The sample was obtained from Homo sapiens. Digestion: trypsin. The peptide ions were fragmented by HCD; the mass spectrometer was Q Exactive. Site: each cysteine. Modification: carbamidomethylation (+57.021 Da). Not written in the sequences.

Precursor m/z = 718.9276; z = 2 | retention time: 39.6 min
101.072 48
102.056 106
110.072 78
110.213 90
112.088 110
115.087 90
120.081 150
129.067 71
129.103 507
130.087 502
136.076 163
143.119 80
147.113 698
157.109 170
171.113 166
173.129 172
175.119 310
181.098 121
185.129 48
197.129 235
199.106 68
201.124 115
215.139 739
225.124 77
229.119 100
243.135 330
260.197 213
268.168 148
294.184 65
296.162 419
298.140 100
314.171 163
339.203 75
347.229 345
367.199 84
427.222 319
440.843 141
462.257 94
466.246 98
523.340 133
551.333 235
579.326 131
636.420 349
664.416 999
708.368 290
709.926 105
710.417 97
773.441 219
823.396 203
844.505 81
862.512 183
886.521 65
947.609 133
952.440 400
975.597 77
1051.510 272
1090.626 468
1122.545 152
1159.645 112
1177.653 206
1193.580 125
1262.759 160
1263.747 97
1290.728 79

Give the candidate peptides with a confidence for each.
RSPPILPTLDSLK
How sure: 0.99

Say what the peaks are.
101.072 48 ?
102.056 106 ?
110.072 78 ?
110.213 90 ?
112.088 110 imm. R-NH3
115.087 90 ?
120.081 150 ?
129.067 71 ?
129.103 507 y1-H2O+
130.087 502 y1-NH3+
136.076 163 ?
143.119 80 ?
147.113 698 y1+
157.109 170 ?
171.113 166 ?
173.129 172 ?
175.119 310 ?
181.098 121 ?
185.129 48 ?
197.129 235 ?
199.106 68 ?
201.124 115 ?
215.139 739 ?
225.124 77 ?
229.119 100 ?
243.135 330 ?
260.197 213 y2+
268.168 148 ?
294.184 65 ?
296.162 419 ?
298.140 100 ?
314.171 163 ?
339.203 75 ?
347.229 345 y3+
367.199 84 ?
427.222 319 int(PTLD)
440.843 141 ?
462.257 94 y4+
466.246 98 ?
523.340 133 ?
551.333 235 b5+
579.326 131 ?
636.420 349 a6+
664.416 999 b6+
708.368 290 ?
709.926 105 parent-H2O++
710.417 97 parent-NH3++
773.441 219 y7+
823.396 203 ?
844.505 81 b8-H2O+
862.512 183 b8+
886.521 65 y8+
947.609 133 a9+
952.440 400 ?
975.597 77 b9+
1051.510 272 ?
1090.626 468 b10+
1122.545 152 ?
1159.645 112 b11-H2O+
1177.653 206 b11+
1193.580 125 ?
1262.759 160 ?
1263.747 97 ?
1290.728 79 b12+

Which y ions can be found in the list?
y1, y2, y3, y4, y7 and y8.

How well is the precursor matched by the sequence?
The deviation from the calculated m/z of 718.9272 is +0.5 ppm.

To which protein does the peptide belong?
Poly(A) RNA polymerase, mitochondrial (MTPAP, Q9NVV4), residues 391 to 403.